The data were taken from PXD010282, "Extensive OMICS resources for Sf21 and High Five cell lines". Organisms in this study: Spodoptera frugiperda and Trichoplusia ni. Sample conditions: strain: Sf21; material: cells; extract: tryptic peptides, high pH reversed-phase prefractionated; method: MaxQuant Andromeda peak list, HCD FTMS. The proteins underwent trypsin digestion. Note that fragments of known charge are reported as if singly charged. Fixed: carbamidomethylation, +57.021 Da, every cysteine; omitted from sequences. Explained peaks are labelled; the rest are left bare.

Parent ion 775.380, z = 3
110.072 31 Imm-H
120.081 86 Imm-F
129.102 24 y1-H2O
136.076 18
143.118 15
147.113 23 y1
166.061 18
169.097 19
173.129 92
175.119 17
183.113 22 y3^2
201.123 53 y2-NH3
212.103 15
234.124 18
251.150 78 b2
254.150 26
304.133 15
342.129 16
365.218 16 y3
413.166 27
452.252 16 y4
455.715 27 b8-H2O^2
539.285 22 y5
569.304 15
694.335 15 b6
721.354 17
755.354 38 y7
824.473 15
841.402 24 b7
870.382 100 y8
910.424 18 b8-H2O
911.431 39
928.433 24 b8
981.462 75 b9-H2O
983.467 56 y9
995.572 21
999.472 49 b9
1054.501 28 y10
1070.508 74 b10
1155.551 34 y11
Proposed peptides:
* LHPMSQFSAAVTALN[Deamidated]SESSFAK	99%
Share of listed intensity explained: 70%
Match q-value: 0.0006
Observed mass: 2323.118 Da